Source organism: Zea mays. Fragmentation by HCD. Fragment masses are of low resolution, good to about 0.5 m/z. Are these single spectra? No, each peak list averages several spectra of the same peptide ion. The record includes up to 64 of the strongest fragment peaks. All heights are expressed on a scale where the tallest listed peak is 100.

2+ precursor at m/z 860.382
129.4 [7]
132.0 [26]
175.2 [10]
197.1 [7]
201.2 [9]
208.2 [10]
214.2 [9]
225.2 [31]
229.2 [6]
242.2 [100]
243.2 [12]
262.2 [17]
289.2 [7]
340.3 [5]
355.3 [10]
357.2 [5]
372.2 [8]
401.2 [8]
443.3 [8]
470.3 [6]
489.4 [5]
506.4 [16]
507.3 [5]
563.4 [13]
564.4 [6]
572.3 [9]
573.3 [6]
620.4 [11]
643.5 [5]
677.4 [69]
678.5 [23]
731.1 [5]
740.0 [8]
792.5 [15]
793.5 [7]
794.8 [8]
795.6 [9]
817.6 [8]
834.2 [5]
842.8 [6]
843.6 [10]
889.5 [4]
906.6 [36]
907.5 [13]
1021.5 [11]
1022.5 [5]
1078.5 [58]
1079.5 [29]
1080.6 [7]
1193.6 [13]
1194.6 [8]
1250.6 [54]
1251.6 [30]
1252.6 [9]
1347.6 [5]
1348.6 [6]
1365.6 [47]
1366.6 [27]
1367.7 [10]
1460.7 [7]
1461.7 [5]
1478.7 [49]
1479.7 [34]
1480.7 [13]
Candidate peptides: {"LQLDGDGDNDGGGPFSR": "secure"}
Chemical formula: C70H106N22O29
Monoisotopic mass: 1718.7496 Da
Stretches of unproven order: L1-Q2, P14-F15
Fragment matches: 175.2 [y1], 214.2 [a2], 225.2 [b2-NH3], 242.2 [b2], 262.2 [y2], 355.3 [b3], 470.3 [b4], 489.4 [y4-NH3], 506.4 [y4], 507.3 [y4 isotope], 563.4 [y5], 564.4 [y5 isotope], 620.4 [y6], 677.4 [y7], 678.5 [y7 isotope], 740.0 [y15++], 792.5 [y8], 793.5 [y8 isotope], 889.5 [y9-NH3], 906.6 [y9], 907.5 [y9 isotope], 1021.5 [y10], 1022.5 [y10 isotope], 1078.5 [y11], 1079.5 [y11 isotope], 1193.6 [y12], 1194.6 [y12 isotope], 1250.6 [y13], 1251.6 [y13 isotope], 1347.6 [y14-H2O], 1348.6 [y14-NH3], 1365.6 [y14], 1366.6 [y14 isotope], 1460.7 [y15-H2O], 1478.7 [y15], 1479.7 [y15 isotope]